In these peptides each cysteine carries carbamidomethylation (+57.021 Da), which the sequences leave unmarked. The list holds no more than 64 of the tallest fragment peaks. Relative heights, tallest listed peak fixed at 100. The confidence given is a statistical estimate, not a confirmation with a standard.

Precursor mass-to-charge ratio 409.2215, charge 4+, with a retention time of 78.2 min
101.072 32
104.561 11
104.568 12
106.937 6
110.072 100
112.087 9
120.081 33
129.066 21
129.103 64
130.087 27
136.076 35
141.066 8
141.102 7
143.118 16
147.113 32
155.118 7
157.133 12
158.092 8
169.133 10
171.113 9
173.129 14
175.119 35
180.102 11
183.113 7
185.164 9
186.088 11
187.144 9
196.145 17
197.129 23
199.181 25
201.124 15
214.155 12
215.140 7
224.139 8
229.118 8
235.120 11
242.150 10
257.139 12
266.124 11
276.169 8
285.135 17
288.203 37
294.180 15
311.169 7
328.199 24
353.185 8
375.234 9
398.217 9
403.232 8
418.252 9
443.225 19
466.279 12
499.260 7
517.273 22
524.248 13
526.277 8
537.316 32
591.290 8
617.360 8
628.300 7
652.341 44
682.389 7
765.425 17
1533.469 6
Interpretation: KAGADGQQLLDAYRK - 99%
Mods: none
Molecular formula: C70H116N22O23
Monoisotopic mass: 1632.8584 Da
Matched intensity: 34%
Bond coverage: 8 of 14
Source protein: ABC transporter, substrate-binding protein, family 7 (L490_2798, A0ABR4RKG5)
Fragment ions: y1 at 147.113, y3 at 466.279, y4 at 537.316, y5 at 652.341, y6 at 765.425, b4 at 328.199, b5 at 443.225, b7 at 628.300, y1-H2O at 129.103, y1-NH3 at 130.087, b2-NH3 at 183.113, b4-NH3 at 311.169, imm. Q at 101.072, imm. R-NH3 at 112.087, imm. Y at 136.076

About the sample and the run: The analysed material came from Bordetella bronchiseptica. The study examines how Bordetella species cope with copper excess. Bacteria grown in Stainer-Scholte medium with or without 2 mM CuSO4 were analysed by shotgun proteomics of soluble and insoluble fractions to find copper-induced proteins. Conditions of this sample: material: cells; medium: Stainer-Scholte medium. The digestion used trypsin. Acquisition was done on Q Exactive.